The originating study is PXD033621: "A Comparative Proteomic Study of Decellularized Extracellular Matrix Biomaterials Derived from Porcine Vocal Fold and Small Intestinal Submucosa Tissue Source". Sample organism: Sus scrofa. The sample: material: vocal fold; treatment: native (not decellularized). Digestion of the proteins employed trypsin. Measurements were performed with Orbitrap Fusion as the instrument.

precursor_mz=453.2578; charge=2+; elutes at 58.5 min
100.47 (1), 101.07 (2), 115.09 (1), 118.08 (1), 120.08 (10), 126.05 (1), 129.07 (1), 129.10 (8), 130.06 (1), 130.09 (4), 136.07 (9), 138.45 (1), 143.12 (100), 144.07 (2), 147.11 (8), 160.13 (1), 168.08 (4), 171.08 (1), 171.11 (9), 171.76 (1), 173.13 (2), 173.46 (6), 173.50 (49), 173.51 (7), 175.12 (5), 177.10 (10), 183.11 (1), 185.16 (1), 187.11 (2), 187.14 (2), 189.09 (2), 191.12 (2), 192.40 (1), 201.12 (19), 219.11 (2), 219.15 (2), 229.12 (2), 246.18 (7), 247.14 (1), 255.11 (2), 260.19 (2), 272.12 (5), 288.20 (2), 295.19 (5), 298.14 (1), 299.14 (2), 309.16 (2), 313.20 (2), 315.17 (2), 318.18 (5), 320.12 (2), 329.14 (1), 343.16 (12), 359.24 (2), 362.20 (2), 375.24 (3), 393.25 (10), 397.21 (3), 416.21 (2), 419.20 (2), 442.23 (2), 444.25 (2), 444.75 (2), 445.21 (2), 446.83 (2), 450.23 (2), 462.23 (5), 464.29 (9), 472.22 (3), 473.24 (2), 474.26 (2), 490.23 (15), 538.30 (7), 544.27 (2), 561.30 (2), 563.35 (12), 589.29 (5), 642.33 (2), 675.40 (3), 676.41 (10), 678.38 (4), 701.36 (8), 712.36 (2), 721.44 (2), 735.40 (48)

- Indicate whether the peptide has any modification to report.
  Nope.

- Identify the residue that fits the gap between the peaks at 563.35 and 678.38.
  Taking the difference yields 115.03, in agreement with aspartate (D), residue mass 115.03.

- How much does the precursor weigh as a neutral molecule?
  Applying (m/z − 1.00728) × 2 yields 904.501 Da.

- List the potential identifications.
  {"GIGDVAFVK": "high"}

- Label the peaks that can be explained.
  imm(F) 120.08, y1-H2O 129.10, y1-NH3 130.09, a2 143.12, y1 147.11, b2 171.11, internal AF-CO 191.12, internal AF 219.11, internal FV-CO 219.15, y2 246.18, internal FV 247.14, internal GDV 272.12, a4 315.17, internal VAF 318.18, b4 343.16, y3 393.25, b5 442.23, precursor-H2O++ 444.25, precursor-H2O++ M+1 444.75, y4 464.29, y5 563.35, b7-H2O 642.33, y6 678.38, y7 735.40

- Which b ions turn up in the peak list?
  b2, b4 and b5.

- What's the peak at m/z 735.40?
  At m/z 735.40 the ion is y7, which denotes the last 7 residues (GDVAFVK), charge 1+.

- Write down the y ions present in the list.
  y1, y2, y3, y4, y5, y6 and y7.